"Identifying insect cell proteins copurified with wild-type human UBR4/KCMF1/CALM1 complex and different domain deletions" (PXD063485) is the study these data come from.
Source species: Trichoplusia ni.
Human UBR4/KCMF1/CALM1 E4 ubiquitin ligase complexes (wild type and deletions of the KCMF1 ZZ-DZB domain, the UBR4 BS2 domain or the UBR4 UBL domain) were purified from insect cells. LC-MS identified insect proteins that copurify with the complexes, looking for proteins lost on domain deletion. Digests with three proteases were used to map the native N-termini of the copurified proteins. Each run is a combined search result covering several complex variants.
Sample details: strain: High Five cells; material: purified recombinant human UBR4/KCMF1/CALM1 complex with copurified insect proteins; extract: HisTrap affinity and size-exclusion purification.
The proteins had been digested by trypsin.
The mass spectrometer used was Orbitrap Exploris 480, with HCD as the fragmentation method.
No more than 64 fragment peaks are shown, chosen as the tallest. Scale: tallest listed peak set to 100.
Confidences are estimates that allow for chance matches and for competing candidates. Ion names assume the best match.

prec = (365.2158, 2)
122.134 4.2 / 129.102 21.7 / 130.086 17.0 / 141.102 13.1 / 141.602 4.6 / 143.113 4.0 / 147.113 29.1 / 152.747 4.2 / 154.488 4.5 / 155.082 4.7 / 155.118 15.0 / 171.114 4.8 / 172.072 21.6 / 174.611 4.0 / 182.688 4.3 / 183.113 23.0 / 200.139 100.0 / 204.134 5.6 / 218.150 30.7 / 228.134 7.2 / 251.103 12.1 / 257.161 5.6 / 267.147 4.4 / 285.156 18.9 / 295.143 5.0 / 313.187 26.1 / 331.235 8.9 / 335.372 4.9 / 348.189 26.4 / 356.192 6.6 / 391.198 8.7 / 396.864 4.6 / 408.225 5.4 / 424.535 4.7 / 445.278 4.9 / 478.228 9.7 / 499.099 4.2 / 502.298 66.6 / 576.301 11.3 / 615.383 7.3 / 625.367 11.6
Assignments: y1-18 at 129.102 | y1-17 at 130.086 | y1 at 147.113 | int(IG) at 171.114 | int(GN) at 172.072 | a2 at 200.139 | y2 at 218.150 | b2 at 228.134 | a3 at 257.161 | b3-18 at 267.147 | b3 at 285.156 | y3 at 331.235 | int(GNLA) at 356.192 | y4 at 445.278 | y5 at 502.298 | y6 at 615.383
Sequence: NIGNLAK (prob. 98%)
Modified residues: none
Chemical formula: C31H56N10O10
Precursor error: -1.4 ppm
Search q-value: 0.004
Source protein: Zinc finger protein 91-like isoform X1 (LOC113500940, A0A7E5WAF0)
Organism: Trichoplusia ni
Order not shown by the fragments: none